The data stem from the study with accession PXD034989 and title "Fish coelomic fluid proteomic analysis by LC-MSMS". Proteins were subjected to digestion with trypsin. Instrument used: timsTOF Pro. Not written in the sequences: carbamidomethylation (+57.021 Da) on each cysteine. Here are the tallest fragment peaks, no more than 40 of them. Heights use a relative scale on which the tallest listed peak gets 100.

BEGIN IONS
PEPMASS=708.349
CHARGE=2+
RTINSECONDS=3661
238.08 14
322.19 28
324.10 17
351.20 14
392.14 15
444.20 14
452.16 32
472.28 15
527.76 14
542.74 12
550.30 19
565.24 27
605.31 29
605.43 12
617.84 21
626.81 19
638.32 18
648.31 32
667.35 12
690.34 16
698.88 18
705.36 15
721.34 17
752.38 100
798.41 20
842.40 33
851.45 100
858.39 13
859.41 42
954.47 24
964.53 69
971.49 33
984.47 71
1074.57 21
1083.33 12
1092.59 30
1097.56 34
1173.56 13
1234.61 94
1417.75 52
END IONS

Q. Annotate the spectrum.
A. 605.31 (y5); 752.38 (y6); 851.45 (y7); 964.53 (y8); 1092.59 (y9); 626.81 (y10(2+)); 324.10 (b2); 452.16 (b3); 565.24 (b4); 1074.57 (y9-H2O); 1234.61 (y10-H2O)

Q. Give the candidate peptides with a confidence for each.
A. YCQIVFEDTLK
Confidence: confident

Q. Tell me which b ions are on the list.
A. b2, b3 and b4.

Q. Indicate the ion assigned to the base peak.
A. m/z 851.45, ion y7, the last 7 residues (VFEDTLK), charge 1+.

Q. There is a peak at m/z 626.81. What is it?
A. m/z 626.81 is labelled y10(2+), which refers to the last 10 residues (CQIVFEDTLK), charge 2+.

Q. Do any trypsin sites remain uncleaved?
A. Missed sites: 0.